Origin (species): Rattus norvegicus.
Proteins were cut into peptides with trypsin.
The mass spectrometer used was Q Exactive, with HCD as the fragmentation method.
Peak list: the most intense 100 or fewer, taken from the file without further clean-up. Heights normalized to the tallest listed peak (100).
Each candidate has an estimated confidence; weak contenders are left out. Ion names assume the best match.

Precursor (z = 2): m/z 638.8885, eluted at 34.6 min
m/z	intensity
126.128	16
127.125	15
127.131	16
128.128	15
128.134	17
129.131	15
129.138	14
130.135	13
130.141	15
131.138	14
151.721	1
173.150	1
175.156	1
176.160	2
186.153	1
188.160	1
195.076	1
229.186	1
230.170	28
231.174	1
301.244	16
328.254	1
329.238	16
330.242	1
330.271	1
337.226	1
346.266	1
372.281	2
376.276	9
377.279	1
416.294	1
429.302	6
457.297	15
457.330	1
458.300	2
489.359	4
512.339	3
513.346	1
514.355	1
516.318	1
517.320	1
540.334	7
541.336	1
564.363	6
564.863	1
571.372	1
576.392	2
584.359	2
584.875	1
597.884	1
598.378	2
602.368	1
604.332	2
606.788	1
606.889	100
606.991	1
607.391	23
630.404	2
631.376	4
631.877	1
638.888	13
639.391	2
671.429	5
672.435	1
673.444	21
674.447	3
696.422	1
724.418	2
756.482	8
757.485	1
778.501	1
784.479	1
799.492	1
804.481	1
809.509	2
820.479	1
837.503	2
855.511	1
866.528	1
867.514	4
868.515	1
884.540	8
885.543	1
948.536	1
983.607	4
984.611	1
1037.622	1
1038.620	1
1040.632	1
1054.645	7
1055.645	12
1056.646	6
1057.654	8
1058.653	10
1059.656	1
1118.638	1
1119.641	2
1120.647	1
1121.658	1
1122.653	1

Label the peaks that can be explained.
- 376.28: y_1 +K(tmt)
- 489.36: y_2 +L
- 576.39: y_3 +S
- 673.44: y_4 +P
- 337.23: y_4^2+
- 820.48: y_5 +M(ox)
- 948.54: y_6 +Q
- 329.24: b_1 +(tmt)-V
- 457.30: b_2 +Q
- 604.33: b_3 +M(ox)
- 756.48: y_5-CH4SO
- 884.54: y_6-CH4SO
- 540.33: b_3-CH4SO
- 724.42: b_5-CH4SO
- 837.50: b_6-CH4SO
- 301.24: a_1
- 429.30: a_2
- 606.89: prec-CH4SO^2+
- 638.89: prec^2+
- 230.17: whole tag
- 126.13: reporter
- 127.13: reporter
- 127.13: reporter
- 128.13: reporter
- 128.13: reporter
- 129.13: reporter
- 129.14: reporter
- 130.14: reporter
- 130.14: reporter
- 131.14: reporter
- 231.17: whole tag isotope
- 330.24: b_1 isotope
- 377.28: y_1 isotope
- 458.30: b_2 isotope
- 541.34: b_3-CH4SO isotope
- 607.39: prec-CH4SO^2+ isotope
- 639.39: prec^2+ isotope
- 674.45: y_4 isotope
- 757.49: y_5-CH4SO isotope
- 885.54: y_6-CH4SO isotope

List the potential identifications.
  (tmt)-VQM(ox)PSLK(tmt): 99%